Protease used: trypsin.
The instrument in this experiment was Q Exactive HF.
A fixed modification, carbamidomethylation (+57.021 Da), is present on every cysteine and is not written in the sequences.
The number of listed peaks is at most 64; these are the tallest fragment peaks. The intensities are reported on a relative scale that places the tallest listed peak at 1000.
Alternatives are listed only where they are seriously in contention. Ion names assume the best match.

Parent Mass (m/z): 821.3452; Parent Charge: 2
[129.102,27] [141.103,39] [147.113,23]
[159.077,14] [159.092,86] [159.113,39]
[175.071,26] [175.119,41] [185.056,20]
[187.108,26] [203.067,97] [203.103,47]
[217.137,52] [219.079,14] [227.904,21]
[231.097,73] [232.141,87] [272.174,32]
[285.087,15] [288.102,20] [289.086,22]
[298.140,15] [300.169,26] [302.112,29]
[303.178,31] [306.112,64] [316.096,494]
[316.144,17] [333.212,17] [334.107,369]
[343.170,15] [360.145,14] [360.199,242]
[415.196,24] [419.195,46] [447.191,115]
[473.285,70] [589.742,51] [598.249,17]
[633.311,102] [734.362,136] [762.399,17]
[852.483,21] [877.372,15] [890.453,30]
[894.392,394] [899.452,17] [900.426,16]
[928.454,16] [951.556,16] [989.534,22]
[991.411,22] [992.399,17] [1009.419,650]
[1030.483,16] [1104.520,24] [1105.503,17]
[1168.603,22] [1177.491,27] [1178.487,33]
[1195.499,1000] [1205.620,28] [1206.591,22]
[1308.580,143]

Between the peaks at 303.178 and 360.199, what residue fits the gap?
A difference of 57.021 is observed; it matches glycine (G), residue mass 57.021.

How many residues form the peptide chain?
The peptide has 14 residues.

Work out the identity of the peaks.
159.092 -> immonium W | 175.071 -> a2+ | 175.119 -> y1+ | 185.056 -> b2-H2O+ | 203.067 -> b2+ | 219.079 -> int(SM) | 232.141 -> y2+ | 272.174 -> int(IW-CO) | 300.169 -> int(IW) | 302.112 -> int(WD) | 303.178 -> y3+ | 306.112 -> a3+ | 316.096 -> b3-H2O+ | 334.107 -> b3+ | 343.170 -> y4-NH3+ | 360.199 -> y4+ | 415.196 -> int(IWD) | 419.195 -> a4+ | 447.191 -> b4+ | 473.285 -> y5+ | 589.742 -> y10-NH3++ | 598.249 -> y10++ | 633.311 -> y6+ | 734.362 -> y7+ | 877.372 -> y8-NH3+ | 894.392 -> y8+ | 991.411 -> y9-H2O+ | 992.399 -> y9-NH3+ | 1009.419 -> y9+ | 1177.491 -> y10-H2O+ | 1178.487 -> y10-H2O+ iso1 | 1195.499 -> y10+ | 1308.580 -> y11+

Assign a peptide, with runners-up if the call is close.
DSMIWDCTCIGAGR (0.99)
Apparently also in the isolation window: TEIDKPSQMQVTDVQDNSISVK [z=3] - 147.113 -> y1+ | 231.097 -> b2+ | 333.212 -> y3+ | 762.399 -> y7+ | 890.453 -> y8+ | 899.452 -> b8+ | 1030.483 -> b9+